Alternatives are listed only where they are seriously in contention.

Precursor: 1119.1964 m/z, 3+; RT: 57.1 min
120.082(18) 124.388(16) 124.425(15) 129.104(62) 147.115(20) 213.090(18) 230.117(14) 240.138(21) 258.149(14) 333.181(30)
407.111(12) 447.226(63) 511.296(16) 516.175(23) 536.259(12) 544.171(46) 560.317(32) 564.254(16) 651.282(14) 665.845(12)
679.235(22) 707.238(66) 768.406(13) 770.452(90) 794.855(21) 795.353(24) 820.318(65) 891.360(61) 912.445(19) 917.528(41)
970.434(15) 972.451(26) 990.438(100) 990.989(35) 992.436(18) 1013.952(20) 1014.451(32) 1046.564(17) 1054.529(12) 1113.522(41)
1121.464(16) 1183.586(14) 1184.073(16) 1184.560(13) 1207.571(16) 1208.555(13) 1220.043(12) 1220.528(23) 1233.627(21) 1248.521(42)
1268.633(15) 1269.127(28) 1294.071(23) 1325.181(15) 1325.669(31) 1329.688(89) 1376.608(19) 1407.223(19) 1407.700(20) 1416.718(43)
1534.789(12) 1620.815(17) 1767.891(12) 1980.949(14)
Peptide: C[Carbamidomethyl]MDHYLAVEEKPDFGFSPDAEFPIINGEK
Assignment confidence: 0.99
Molecular formula: C151H219N35O48S2 | Monoisotopic mass: 3354.5213 Da | Precursor mass error: +13.7 ppm | Explained intensity: 74% | Cleavages seen: 19 of 28 | Protein: Dipeptidase PepV (pepV, A0AAW9K5N3) | Residues: 158-186 | Organism: Carnobacterium maltaromaticum | Precursor neutral mass: 3354.567 Da | Residues the ladder does not order: C1-D3, P12-D13, G15-F16, P18-A20, P23-I24, G27-E28
Assigned peaks: immonium F at 120.08, y1-H2O at 129.10, y1 at 147.12, internal PD at 213.09, y2-H2O at 258.15, y3 at 333.18, b3 at 407.11, y4 at 447.23, a4 at 516.18, b4 at 544.17, y5 at 560.32, internal PDFGF at 564.25, internal PDFGFS at 651.28, b5 at 707.24, y7 at 770.45, b13 2+ at 794.86, b13 2+ isotope at 795.35, b6 at 820.32, b7 at 891.36, y8 at 917.53, b16 2+ at 970.43, b8 at 990.44, b17 2+ at 1013.95, b17 2+ isotope at 1014.45, y9 at 1046.56, y19 2+ at 1054.53, prec-NH3 3+ at 1113.52, y21 2+ at 1183.59, b21 2+ at 1220.04, a10 at 1220.53, b10 at 1248.52, y23 2+ at 1268.63, y23 2+ isotope at 1269.13, y24 2+ at 1325.18, y12 at 1329.69, b11 at 1376.61, y13 at 1416.72, y15 at 1620.82, y16 at 1767.89

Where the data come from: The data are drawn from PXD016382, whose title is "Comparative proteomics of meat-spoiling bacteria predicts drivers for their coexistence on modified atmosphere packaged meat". The sample: material: bacterial cells; medium: meat simulation medium; time: exponential growth phase. Proteins were cut into peptides with trypsin. Tandem mass spectra were obtained on Q Exactive HF-X by means of HCD fragmentation.